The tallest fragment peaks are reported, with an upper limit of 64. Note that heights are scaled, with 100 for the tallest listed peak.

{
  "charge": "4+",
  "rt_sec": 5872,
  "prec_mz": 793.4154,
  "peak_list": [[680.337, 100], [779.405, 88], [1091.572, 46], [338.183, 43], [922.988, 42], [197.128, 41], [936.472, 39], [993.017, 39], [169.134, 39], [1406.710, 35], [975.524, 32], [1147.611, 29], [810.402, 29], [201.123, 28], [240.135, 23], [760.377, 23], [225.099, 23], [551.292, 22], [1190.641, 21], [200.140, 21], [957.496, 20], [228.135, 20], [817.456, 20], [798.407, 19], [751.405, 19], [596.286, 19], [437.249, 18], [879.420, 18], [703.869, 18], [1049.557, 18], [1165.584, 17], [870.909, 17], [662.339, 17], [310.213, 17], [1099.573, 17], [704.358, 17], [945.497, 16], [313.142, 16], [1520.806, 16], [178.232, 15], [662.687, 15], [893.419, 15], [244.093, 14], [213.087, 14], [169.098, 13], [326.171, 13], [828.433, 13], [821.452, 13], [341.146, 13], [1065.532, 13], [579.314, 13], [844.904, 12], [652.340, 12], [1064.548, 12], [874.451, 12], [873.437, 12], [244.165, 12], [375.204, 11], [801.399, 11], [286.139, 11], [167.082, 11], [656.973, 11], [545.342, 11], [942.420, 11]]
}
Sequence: SHLVNEVPVLAS(ph)PDLLSEVSEMKQDLIK
Confidence in the match: 0.90
Modified residues: phosphorylation on S12; Formula: C136H229N34O48PS; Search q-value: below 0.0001; Source protein: Ankyrin-2 (Ank2, Q8C8R3); Protein's organism: Mus musculus; Precursor neutral mass: 3169.632 Da
Labelled peaks: 680.337 b6 | 779.405 b7 | 1091.572 y9 | 338.183 b3 | 922.988 y16++ | 197.128 internal VP | 993.017 y18-H3PO4++ | 169.134 internal VP-CO | 1406.710 y12 | 975.524 b9 | 1147.611 y21-H3PO4++ | 201.123 internal LS | 225.099 b2 | 551.292 b5 | 1190.641 y10 | 751.405 y13-H2O++ | 437.249 b4 | 703.869 y12++ | 1049.557 y19-H3PO4++ | 310.213 internal PVL | 1099.573 b21-H3PO4++ | 244.093 internal NE | 213.087 internal PD | 326.171 internal EVP | 652.340 a6 | 874.451 y15++

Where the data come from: Sample organism: Mus musculus. Mice were injected in the cortex or striatum with mouse alpha-synuclein preformed fibrils (PFFs) or monomeric alpha-synuclein as control to model early synucleinopathy. Phosphoproteomics of sensorimotor cortex homogenates 3 months post-injection compares PFF- versus monomer-injected animals for each injection site. Sample details: strain: C57; material: sensorimotor cortex homogenate; treatment: monomeric alpha-synuclein (control); time: 3 months post-injection; extract: phosphopeptide enrichment (PolyMAC). Protease for the digest: trypsin. MS instrument: Orbitrap Fusion Lumos | fragmentation: HCD.